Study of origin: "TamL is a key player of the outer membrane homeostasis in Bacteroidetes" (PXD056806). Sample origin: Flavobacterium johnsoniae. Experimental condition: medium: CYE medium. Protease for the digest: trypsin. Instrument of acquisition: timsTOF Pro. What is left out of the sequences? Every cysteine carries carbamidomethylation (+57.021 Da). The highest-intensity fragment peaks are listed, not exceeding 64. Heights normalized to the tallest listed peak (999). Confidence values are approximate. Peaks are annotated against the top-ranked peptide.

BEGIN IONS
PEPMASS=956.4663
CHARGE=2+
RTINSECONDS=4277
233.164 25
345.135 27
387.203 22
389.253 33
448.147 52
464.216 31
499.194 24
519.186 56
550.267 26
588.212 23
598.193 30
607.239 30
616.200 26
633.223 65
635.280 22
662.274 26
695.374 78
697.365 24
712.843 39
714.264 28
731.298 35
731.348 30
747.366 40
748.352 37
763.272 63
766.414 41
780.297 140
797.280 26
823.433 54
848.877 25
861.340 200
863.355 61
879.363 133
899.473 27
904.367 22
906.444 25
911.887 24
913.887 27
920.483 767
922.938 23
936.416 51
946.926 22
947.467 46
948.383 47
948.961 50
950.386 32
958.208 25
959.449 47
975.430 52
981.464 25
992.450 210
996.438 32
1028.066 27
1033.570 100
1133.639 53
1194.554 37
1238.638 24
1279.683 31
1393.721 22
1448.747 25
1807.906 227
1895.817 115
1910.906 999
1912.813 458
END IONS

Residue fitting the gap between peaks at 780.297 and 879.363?
Observed difference: 99.066. Matching residue: valine (V). Residue mass: 99.068.

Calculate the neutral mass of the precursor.
The expression (m/z − 1.00728) × 2 evaluates to 1910.918 Da.

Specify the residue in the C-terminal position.
Lysine (K)

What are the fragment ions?
695.374 -> y6+, 766.414 -> y7+ +A, 823.433 -> y8+ +G, 920.483 -> y9+ +P, 1033.570 -> y10+ +L, 1279.683 -> y12+ +FV, 1393.721 -> y13+ +N, 697.365 -> y13++, 448.147 -> b4+, 519.186 -> b5+ +A, 633.223 -> b6+ +N, 780.297 -> b7+ +F, 879.363 -> b8+ +V, 992.450 -> b9+ +L, 616.200 -> b6-NH3+, 763.272 -> b7-NH3+, 861.340 -> b8-H2O+, 975.430 -> b9-NH3+, 947.467 -> precursor-H2O++

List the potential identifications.
NMSDANFVLPGAGSYQIK, 0.99

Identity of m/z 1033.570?
m/z 1033.570 corresponds to y10+, i.e. the last 10 residues (LPGAGSYQIK), charge 1+.

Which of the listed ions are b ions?
b4, b5, b6, b7, b8 and b9.